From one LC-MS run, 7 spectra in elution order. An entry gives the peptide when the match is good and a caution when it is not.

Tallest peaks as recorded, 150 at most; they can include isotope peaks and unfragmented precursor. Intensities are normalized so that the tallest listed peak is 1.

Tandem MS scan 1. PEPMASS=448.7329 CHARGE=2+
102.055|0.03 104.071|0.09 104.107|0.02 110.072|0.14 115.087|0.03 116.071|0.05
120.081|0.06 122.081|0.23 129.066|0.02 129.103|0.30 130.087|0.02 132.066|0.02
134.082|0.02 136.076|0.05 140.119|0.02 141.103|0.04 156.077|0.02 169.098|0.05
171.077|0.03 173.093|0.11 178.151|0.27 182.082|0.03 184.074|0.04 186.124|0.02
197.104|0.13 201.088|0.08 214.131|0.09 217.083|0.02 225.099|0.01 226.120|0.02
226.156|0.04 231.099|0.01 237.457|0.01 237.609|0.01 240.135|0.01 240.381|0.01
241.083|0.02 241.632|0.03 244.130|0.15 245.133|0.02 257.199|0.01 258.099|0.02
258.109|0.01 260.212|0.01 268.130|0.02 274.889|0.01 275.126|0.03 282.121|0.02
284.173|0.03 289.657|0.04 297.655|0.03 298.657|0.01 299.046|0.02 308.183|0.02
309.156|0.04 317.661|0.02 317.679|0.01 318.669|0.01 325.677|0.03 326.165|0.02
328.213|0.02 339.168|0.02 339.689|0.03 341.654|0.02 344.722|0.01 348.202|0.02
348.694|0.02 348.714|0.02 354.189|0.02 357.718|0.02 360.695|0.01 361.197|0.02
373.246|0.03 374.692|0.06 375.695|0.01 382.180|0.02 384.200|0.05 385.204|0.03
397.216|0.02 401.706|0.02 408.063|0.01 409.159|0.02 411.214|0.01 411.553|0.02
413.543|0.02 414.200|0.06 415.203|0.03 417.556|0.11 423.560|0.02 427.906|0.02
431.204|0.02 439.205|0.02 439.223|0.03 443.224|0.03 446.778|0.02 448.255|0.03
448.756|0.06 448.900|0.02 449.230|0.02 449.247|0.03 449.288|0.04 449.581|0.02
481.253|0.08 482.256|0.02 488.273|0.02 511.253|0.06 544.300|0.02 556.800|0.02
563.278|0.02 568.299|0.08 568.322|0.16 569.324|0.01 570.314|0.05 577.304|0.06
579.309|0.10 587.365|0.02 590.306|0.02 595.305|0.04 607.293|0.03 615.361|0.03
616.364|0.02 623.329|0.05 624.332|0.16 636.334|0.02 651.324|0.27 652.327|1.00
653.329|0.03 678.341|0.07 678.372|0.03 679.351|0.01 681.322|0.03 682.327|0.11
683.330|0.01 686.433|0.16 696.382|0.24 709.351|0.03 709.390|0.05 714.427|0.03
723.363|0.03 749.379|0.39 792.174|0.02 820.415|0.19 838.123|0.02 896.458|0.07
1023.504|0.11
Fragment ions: none
ID: unknown
Precursor neutral mass: 895.451 Da

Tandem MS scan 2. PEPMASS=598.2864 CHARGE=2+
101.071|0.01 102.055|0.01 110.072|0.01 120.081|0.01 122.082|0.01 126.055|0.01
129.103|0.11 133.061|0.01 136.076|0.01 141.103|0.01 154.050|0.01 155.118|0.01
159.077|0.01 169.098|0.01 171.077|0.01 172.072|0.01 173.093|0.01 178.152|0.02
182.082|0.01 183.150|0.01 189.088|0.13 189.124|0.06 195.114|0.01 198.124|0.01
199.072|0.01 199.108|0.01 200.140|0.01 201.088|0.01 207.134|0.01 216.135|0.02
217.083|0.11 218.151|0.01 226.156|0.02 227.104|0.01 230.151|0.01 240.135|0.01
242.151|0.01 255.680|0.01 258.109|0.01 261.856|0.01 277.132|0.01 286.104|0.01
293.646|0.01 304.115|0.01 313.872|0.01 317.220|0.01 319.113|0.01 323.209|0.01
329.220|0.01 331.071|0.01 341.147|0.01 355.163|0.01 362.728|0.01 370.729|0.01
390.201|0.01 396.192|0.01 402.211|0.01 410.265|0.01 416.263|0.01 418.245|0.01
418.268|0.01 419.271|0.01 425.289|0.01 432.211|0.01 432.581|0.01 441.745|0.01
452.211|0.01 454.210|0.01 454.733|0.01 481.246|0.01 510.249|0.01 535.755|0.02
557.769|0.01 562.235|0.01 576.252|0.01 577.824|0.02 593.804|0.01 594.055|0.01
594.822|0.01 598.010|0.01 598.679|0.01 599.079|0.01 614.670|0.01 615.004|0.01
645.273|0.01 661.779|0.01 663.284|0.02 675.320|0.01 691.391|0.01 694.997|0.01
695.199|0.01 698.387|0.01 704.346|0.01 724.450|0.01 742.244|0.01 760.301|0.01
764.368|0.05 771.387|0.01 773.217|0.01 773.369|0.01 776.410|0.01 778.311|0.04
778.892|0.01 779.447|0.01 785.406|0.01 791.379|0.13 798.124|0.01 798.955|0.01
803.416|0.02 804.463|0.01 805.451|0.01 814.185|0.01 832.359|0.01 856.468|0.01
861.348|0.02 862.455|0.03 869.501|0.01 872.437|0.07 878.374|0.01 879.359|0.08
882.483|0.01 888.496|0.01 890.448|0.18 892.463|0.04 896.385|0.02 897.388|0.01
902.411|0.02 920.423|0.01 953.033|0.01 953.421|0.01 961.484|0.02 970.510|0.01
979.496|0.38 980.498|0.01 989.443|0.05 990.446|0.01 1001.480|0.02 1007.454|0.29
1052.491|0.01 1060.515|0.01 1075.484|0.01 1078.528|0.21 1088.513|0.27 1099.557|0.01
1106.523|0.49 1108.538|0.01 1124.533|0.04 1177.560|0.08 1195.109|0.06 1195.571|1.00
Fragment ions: none
ID: no peptide assigned
Precursor neutral mass: 1194.558 Da

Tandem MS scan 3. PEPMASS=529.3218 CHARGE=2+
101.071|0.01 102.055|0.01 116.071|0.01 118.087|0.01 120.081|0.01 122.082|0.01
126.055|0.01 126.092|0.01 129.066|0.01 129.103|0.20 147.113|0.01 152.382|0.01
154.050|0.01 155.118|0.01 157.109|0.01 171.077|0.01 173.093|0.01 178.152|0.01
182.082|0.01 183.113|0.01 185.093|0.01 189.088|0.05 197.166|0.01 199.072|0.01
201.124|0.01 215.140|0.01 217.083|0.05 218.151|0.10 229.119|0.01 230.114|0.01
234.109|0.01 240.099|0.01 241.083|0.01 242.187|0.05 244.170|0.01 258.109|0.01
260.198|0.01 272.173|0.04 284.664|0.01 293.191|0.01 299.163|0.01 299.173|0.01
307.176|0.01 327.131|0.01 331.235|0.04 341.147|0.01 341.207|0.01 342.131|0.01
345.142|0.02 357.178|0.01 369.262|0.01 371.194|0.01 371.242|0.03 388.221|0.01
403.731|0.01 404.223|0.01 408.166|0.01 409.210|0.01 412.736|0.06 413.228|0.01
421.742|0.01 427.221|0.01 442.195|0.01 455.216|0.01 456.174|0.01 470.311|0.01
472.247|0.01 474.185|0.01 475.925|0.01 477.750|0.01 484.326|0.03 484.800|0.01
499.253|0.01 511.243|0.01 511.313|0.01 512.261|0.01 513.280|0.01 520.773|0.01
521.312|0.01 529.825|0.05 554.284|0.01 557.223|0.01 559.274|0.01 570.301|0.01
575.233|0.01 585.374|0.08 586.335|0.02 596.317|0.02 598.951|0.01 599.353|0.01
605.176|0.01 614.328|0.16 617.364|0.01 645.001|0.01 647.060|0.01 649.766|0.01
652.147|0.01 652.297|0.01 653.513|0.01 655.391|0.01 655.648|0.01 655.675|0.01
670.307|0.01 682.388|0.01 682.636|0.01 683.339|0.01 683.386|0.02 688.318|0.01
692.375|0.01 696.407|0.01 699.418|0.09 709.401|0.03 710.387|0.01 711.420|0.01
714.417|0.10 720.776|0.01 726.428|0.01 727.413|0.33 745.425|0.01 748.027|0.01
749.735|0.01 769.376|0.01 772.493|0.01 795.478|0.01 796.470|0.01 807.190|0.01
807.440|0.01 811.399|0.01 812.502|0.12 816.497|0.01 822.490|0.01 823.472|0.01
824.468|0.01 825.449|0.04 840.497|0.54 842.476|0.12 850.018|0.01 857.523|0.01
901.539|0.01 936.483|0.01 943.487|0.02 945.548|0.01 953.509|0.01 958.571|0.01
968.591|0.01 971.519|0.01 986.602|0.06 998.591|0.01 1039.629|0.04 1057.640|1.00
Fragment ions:
  102.055 Imm-E
  201.124 y2-NH3
  218.151 y2
  331.235 y3
  357.178 internal EIN
  371.242 a3
  484.800 b8^2
  513.280 b4
  586.335 a5
  596.317 b5-H2O
  614.328 b5
  699.418 a6
  709.401 b6-H2O
  710.387 b6-NH3
  727.413 b6
  772.493 y7
  812.502 a7
  822.490 b7-H2O
  823.472 b7-NH3
  840.497 b7
  901.539 y8
  968.591 b8
  1057.640 prec
ID: REINTILKA [90%]
Formula: C46H84N14O14 | Calculated mass: 1056.6291 Da | Precursor mass error: -0.1 ppm | Precursor neutral mass: 1056.629 Da
Probable second peptide in the scan: SEQETLVRP/2 at m/z 529.78, with y1 116.071, b2 217.083, y2 272.173, b3 345.142, b4 474.185, y4 484.326, b5 575.233, y5 585.374, b6 688.318, y6 714.417, y7 842.476, b8 943.487, y8 971.519

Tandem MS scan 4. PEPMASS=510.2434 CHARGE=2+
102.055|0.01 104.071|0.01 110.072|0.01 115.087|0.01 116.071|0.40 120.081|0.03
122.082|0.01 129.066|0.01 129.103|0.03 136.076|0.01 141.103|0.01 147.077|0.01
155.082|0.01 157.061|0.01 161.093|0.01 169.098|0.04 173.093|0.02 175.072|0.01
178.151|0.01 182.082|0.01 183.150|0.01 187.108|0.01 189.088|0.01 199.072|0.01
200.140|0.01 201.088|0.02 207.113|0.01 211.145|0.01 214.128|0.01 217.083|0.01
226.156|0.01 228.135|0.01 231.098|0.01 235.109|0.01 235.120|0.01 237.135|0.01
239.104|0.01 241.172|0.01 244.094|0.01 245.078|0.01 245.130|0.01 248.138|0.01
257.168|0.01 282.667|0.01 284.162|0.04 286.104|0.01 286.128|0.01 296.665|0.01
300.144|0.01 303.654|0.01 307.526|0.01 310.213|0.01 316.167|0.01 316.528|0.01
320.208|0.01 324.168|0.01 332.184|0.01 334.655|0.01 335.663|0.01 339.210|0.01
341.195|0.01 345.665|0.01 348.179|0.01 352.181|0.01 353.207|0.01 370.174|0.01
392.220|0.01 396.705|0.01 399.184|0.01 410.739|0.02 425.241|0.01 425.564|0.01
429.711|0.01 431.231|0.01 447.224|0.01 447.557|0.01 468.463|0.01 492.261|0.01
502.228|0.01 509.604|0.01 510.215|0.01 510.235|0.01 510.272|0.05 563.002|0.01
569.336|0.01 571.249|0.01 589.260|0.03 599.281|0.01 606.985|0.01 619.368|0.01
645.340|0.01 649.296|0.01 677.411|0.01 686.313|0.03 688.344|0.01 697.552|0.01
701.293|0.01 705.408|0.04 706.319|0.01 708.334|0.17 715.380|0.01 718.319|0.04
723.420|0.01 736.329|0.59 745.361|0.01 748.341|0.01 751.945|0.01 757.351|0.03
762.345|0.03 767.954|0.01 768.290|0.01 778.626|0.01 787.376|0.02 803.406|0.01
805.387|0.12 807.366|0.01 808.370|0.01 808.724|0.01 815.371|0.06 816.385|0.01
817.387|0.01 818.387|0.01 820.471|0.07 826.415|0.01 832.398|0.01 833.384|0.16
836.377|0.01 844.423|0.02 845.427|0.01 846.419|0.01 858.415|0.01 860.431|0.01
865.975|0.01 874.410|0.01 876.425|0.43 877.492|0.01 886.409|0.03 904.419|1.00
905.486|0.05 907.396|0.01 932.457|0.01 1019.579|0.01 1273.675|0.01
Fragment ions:
  102.055 Imm-E
  116.071 y1
  120.081 Imm-F
  169.098 y2-H2O
  187.108 y2
  189.088 a2
  199.072 b2-H2O
  207.113 internal SF-CO
  217.083 b2
  235.109 internal SF
  245.130 internal FP
  284.162 y3
  286.128 b5-H2O^2
  316.167 internal FPA
  431.231 y4
  502.228 b4
  571.249 b5-H2O
  589.260 b5
  708.334 a6
  718.319 b6-H2O
  736.329 b6
  803.406 y7
  805.387 a7
  815.371 b7-H2O
  833.384 b7
  876.425 a8
  886.409 b8-H2O
  904.419 b8
  932.457 y8
ID: SERESFPAP [90%]
Formula: C44H66N12O16 | Calculated mass: 1018.4720 Da | Precursor mass error: +0.3 ppm | Precursor neutral mass: 1018.472 Da

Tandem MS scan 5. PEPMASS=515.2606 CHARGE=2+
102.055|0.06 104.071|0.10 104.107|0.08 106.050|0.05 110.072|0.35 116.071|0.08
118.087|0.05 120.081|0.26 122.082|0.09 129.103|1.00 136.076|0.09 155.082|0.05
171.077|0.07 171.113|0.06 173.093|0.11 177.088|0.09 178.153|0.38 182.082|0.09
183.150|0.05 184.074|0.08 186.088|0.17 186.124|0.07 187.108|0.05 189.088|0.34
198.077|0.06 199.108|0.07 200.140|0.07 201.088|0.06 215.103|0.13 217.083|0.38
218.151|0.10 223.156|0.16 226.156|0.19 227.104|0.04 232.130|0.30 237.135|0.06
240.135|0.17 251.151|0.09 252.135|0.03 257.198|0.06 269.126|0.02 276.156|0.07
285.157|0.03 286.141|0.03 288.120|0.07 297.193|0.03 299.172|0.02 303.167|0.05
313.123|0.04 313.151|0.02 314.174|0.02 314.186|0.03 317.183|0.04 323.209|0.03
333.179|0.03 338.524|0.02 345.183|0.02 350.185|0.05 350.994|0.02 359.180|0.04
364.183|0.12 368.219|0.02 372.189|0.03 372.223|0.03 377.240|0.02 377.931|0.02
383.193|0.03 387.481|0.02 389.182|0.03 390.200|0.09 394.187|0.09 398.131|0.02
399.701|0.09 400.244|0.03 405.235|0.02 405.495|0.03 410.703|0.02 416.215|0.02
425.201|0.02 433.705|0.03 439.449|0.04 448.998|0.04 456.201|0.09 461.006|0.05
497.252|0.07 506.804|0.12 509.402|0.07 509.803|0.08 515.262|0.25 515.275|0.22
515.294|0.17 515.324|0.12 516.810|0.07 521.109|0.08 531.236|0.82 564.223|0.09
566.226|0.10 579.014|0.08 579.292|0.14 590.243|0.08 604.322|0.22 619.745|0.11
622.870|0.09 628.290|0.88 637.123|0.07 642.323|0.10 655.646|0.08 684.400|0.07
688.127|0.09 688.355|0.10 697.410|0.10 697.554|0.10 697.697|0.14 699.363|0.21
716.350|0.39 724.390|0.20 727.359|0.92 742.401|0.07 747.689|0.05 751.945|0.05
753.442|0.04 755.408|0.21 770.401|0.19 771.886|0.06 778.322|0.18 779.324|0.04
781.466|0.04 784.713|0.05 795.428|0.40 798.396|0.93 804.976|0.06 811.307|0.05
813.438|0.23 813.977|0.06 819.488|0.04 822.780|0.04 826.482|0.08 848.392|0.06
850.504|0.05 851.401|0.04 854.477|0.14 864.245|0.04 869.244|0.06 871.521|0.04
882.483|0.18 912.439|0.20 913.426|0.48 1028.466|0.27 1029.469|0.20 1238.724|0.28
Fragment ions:
  118.087 y1
  215.103 y2-NH3
  232.130 y2
  285.157 y3-H2O
  286.141 y3-NH3
  303.167 y3
  364.183 b7^2
  383.193 internal DPVA
  399.701 b8^2
  515.262 prec^2
  531.236 b5
  628.290 b6
  699.363 a7
  727.359 b7
  770.401 a8
  798.396 b8
  912.439 b9
ID: RMAGDPVANV [90%]
Formula: C42H72N14O14S | Calculated mass: 1028.5073 Da | Precursor mass error: -0.6 ppm | Precursor neutral mass: 1028.507 Da

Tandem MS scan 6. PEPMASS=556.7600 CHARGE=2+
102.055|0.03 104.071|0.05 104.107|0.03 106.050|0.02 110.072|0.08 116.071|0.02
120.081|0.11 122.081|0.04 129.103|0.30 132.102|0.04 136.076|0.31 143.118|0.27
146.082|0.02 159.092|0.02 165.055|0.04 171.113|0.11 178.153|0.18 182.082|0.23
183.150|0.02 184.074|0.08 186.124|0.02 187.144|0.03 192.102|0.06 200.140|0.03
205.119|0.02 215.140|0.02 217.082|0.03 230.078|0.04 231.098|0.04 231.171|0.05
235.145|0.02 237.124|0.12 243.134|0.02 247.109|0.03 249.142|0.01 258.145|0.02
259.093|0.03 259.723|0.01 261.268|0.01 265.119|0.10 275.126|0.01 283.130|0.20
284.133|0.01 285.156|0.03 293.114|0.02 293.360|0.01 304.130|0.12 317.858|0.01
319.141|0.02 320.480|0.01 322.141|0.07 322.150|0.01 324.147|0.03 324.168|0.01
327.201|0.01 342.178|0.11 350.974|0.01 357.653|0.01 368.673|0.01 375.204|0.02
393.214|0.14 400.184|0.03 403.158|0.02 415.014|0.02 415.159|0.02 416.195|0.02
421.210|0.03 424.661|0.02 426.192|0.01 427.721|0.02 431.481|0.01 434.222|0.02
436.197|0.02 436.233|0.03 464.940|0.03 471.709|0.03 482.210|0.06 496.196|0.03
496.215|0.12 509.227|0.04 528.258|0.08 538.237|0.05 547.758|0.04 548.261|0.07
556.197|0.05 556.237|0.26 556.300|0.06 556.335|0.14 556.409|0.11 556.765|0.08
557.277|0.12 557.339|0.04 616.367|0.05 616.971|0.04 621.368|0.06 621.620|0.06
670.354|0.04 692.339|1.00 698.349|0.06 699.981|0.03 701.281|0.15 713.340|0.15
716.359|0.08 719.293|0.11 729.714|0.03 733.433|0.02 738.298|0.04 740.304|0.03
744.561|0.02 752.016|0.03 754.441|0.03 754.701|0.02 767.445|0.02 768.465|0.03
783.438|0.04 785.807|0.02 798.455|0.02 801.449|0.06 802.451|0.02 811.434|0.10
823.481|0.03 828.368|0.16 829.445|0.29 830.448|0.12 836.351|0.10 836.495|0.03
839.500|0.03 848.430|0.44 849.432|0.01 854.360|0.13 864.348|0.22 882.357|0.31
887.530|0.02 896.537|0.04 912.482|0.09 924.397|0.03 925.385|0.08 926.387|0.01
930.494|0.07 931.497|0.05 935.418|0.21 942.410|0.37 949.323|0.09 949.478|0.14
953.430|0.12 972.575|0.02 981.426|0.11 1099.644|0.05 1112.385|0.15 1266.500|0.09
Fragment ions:
  110.072 Imm-H
  143.118 a2
  159.092 Imm-W
  171.113 b2
  205.119 y2
  285.156 b3
  324.168 y3-H2O
  342.178 y3
  400.184 b4
  471.709 y8^2
  528.258 y4
  547.758 prec-H2O^2
  556.765 prec^2
  713.340 y6
  828.368 y7
  924.397 y8-H2O
  925.385 y8-NH3
  926.387 y8-NH3 13C
  942.410 y8
ID: GLNDGQWHSV [90%]
Formula: C48H69N15O16 | Calculated mass: 1111.5047 Da | Precursor mass error: +0.7 ppm | Precursor neutral mass: 1111.505 Da

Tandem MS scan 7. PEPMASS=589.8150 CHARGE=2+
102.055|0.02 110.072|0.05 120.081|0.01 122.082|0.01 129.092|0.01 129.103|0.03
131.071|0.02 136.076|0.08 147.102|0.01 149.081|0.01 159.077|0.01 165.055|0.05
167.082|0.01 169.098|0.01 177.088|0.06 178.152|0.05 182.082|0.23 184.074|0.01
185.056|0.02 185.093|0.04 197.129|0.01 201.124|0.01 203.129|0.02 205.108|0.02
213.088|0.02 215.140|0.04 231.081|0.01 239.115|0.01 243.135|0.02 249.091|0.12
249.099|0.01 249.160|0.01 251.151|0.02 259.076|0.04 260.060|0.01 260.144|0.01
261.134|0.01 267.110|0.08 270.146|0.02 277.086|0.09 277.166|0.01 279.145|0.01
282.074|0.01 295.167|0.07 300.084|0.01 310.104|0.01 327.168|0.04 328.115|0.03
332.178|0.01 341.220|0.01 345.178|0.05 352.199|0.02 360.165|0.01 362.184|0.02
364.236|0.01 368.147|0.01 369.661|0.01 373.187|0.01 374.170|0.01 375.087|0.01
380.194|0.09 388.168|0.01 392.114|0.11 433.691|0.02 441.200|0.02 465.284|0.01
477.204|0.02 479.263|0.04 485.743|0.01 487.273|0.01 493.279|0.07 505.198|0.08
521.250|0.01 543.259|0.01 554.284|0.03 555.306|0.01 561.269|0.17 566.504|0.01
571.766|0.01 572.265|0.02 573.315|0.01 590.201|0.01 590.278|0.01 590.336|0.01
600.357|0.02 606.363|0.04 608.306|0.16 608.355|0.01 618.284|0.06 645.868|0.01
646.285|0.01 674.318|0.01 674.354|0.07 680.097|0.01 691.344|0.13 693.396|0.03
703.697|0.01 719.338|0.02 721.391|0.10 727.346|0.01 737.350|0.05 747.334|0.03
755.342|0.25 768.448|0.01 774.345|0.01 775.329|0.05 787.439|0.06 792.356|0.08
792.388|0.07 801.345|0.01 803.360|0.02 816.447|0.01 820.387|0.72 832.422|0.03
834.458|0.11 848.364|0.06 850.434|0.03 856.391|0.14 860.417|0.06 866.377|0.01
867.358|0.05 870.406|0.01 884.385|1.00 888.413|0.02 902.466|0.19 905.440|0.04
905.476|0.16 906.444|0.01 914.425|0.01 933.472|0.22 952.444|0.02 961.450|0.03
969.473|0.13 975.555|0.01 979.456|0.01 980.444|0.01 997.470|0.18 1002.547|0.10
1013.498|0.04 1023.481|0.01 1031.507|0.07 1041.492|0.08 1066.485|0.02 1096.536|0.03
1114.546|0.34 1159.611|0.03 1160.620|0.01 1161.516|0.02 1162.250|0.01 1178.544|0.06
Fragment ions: none
ID: unassigned
Precursor neutral mass: 1177.615 Da
Several fragments fit a peptide of similar m/z: M[Oxidation]EDLIHEIY/2 at m/z 589.77, with y1 182.082, b2 277.086, y2 295.167, b3 392.114, b4 505.198, y4 561.269, b5 618.284, y5 674.354, b6 755.342, y6 787.439, b7 884.385, y7 902.466, b8 997.470, y8 1031.507

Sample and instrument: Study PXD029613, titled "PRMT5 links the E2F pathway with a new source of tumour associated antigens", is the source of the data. The sample originates from Homo sapiens. Recorded for this sample: strain: HCT116; material: colon cancer cells. No digest: the peptides were measured without adding a protease. Measured on Orbitrap Fusion Lumos.